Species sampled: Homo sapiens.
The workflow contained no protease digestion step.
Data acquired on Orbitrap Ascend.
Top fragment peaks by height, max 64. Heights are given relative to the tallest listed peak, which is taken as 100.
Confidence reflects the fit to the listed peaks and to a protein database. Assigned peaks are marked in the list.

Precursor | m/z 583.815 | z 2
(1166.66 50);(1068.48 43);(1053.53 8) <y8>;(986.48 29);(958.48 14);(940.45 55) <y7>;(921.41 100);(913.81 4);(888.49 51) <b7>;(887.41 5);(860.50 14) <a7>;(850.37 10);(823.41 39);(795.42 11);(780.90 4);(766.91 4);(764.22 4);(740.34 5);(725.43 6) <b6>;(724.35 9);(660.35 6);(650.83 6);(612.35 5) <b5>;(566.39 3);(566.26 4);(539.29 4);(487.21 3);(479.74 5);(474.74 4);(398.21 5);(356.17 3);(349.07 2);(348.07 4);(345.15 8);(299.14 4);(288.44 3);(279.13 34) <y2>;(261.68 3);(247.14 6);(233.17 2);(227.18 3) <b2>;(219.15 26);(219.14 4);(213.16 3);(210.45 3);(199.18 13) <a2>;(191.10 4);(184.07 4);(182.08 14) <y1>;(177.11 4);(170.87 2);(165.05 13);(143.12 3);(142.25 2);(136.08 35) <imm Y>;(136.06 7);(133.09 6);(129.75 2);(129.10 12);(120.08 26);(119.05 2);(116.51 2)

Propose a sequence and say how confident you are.
IINDRIYPY
Estimated probability: 0.99
Alternative assignments: n/a
Looks chimeric with: VFADRAYYY (2+, m/z 584.28): 247.14 b2, 345.15 y2, 660.35 b6, 823.41 b7, 850.37 y6, 921.41 y7, 986.48 b8, 1068.48 y8